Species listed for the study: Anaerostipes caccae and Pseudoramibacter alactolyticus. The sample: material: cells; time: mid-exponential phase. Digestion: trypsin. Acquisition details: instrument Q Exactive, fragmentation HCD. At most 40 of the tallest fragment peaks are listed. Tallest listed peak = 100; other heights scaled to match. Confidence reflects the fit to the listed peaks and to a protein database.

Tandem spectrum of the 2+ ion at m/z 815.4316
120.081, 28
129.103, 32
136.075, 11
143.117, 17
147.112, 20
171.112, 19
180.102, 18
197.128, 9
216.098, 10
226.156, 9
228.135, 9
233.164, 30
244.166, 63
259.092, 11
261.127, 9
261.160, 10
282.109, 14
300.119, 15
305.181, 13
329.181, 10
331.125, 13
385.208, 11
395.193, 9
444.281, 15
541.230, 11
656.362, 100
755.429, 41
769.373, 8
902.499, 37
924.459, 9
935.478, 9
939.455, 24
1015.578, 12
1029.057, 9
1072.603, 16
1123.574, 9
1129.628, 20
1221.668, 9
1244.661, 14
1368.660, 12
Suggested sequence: GLTNDGGLFVPDSIPK
Chance of being right: 0.99
Mods: none; Chemical formula: C73H116N18O24; Calculated monoisotopic mass: 1628.8410 Da; Precursor mass error: +4.7 ppm; Explained intensity: 77%; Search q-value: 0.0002; Protein match: Threonine synthase (thrC, B0MBY8); Protein's organism: Anaerostipes caccae; Neutral mass: 1628.849 Da
Assigned peaks: y1 (147.112), y2 (244.166), y4 (444.281), y6 (656.362), y7 (755.429), y8 (902.499), y9 (1015.578), y10 (1072.603), y11 (1129.628), y12 (1244.661), b2 (171.112), y1-H2O (129.103), y2-H2O (226.156), b6-NH3 (541.230), a2 (143.117), int(VP) (197.128), int(TN) (216.098), int(GGL) (228.135), int(LF-CO) (233.164), int(LF) (261.160), int(PDS-H2O) (282.109), int(PDS) (300.119), int(LTN) (329.181), int(TND) (331.125), immonium F (120.081)